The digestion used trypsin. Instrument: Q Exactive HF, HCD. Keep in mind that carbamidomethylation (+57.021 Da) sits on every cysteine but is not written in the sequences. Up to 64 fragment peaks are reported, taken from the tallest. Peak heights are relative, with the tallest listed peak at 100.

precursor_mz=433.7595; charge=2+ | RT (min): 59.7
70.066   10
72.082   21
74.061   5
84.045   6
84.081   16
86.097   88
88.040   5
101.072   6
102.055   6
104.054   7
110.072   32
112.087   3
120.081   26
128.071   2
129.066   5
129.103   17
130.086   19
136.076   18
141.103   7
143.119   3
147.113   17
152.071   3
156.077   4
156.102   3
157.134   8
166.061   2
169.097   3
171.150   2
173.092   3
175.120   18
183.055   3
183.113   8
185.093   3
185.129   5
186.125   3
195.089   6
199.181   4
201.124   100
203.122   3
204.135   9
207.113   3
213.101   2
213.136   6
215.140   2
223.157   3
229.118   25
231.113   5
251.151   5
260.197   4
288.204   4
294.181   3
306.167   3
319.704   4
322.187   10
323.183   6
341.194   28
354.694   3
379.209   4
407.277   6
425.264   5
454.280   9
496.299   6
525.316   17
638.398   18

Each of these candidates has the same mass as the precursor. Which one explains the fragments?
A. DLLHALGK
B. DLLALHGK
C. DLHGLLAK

Answer: B

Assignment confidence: very high
Peak annotations:
mz,ion
201.124,a2+
86.097,immonium L/I
110.072,immonium H
341.194,y3+
229.118,b2+
130.086,y1-NH3+
638.398,y6+
525.316,y5+
147.113,y1+
129.103,y1-H2O+
84.081,immonium K-NH3
322.187,internal ALH
204.135,y2+
454.280,y4+
157.134,internal LA-CO
195.089,internal HG
323.183,y3-H2O+
185.129,internal LA
251.151,internal LH
88.040,a1+
319.704,y6++
379.209,internal ALHG
186.125,y2-H2O+
223.157,internal LH-CO